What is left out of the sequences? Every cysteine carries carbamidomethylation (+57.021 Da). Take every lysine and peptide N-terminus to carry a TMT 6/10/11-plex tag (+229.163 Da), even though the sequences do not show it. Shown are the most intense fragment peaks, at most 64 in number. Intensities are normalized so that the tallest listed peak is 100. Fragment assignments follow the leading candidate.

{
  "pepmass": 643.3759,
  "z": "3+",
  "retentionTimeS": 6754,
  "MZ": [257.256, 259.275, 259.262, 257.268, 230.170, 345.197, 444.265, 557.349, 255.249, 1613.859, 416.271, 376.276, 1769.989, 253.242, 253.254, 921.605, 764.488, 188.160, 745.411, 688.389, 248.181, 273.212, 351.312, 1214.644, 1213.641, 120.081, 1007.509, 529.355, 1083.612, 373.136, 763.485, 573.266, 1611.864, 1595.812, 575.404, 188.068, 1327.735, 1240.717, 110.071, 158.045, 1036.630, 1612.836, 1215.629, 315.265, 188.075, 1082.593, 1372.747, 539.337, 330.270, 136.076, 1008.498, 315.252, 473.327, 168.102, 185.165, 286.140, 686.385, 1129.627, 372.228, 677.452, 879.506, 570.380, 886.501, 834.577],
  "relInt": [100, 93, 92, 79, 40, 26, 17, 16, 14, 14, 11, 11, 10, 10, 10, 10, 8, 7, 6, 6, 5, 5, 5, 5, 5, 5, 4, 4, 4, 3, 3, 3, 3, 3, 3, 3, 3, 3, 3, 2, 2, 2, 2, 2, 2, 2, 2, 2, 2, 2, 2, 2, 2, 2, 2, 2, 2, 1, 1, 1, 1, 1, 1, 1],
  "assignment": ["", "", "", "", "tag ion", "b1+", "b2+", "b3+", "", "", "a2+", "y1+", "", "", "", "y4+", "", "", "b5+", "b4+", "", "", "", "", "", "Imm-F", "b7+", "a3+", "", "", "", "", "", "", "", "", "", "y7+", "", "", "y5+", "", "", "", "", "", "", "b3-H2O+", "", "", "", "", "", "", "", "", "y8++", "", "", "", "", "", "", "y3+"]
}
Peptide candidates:
#1 DVIMGFDSTKK (prob. 99%)
PTMs: only the fixed ones
Precursor mass error: +0.1 ppm
Share of listed intensity explained: 24%
Bonds covered: 9 of 10
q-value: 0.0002
Source protein: VWFD domain-containing protein (MGAL_10B075027, A0A8B6DL53)
Residues the ladder does not order: T9-K10

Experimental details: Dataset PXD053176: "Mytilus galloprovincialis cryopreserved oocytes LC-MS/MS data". Material from Mytilus galloprovincialis was analysed. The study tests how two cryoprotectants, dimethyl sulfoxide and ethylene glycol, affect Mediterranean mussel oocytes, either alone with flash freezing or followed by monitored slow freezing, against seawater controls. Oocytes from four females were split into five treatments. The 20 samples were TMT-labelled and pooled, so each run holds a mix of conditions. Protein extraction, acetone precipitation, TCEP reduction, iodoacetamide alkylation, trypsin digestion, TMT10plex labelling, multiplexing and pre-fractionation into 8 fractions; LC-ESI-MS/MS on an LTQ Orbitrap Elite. The sample: material: oocytes; multiplexed conditions: seawater control, DMSO 1.5 M, ethylene glycol 1.5 M, each cryoprotectant with flash freezing or monitored slow freezing; fraction: 6. The sample was digested using trypsin. The experiment used LTQ Orbitrap Elite as its mass spectrometer.